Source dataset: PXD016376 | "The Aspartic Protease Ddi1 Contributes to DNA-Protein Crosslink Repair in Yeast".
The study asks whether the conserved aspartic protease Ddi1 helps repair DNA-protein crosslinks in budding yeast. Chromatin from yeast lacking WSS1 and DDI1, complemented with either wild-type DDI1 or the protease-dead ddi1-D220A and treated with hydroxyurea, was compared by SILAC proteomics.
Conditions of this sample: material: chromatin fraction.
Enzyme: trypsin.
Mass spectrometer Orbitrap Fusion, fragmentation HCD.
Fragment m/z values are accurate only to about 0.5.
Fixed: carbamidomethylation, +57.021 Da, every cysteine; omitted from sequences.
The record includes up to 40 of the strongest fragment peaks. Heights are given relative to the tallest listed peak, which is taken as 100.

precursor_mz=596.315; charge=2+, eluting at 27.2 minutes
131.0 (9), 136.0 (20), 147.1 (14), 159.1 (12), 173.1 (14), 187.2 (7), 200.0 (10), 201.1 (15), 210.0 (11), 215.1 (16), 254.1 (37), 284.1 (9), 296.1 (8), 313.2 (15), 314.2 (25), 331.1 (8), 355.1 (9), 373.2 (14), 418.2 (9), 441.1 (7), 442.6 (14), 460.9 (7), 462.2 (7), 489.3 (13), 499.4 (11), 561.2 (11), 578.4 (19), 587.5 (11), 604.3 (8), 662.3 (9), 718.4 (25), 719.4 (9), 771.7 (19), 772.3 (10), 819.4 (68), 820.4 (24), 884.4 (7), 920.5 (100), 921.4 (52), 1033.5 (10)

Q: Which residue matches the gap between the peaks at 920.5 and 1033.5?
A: With a residue mass of 113.1, leucine or isoleucine (L/I) matches the gap of 113.0.

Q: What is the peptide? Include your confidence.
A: ASITTNDASAIK
How sure: firm, 99%

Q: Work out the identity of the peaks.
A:
* 131.0 = a2
* 147.1 = y1
* 159.1 = b2
* 254.1 = b3-H2O
* 313.2 = y3-H2O
* 314.2 = y3-NH3
* 331.1 = y3
* 355.1 = b4-H2O
* 373.2 = b4
* 418.2 = y4
* 460.9 = y9 2+
* 489.3 = y5
* 561.2 = y11 2+
* 587.5 = precursor-H2O 2+
* 604.3 = y6
* 718.4 = y7
* 719.4 = y7 isotope
* 819.4 = y8
* 820.4 = y8 isotope
* 920.5 = y9
* 921.4 = y9 isotope
* 1033.5 = y10

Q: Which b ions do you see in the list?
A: b2 and b4.

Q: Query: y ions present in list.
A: y1, y3, y4, y5, y6, y7, y8, y9, y10 and y11.

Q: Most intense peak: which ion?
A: The peak at m/z 920.5 is the ion y9, which here means the last 9 residues (TTNDASAIK), charge 1+.